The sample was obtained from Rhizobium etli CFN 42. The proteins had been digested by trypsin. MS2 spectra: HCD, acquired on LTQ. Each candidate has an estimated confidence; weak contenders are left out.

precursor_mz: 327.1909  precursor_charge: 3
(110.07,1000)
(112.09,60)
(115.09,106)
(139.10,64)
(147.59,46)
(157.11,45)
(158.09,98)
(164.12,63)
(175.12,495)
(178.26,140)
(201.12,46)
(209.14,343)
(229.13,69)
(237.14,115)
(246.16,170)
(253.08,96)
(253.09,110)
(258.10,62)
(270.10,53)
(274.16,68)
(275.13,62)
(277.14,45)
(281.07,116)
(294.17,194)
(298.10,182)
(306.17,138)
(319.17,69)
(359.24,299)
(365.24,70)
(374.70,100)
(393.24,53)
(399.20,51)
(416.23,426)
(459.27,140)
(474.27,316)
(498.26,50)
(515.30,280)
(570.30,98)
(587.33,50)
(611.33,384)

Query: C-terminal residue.
Residue: arginine (R).

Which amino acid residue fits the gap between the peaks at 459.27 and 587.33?
Gap 128.06: glutamine (Q), residue mass 128.06.

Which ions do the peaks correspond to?
110.07 is imm. H, 112.09 is imm. R-NH3, 147.59 is b2++, 157.11 is y1-H2O, 158.09 is y1-NH3, 175.12 is y1, 277.14 is b2-NH3, 294.17 is b2, 365.24 is a3, 393.24 is b3, 459.27 is y5, 570.30 is y6-NH3, 587.33 is y6

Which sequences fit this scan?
{"RHVQGGAVR": "98%"}

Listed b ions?
b2 and b3.

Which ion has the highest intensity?
That's imm. H at m/z 110.07, in other words the immonium ion of histidine.

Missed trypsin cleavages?
1 left uncut: after R1.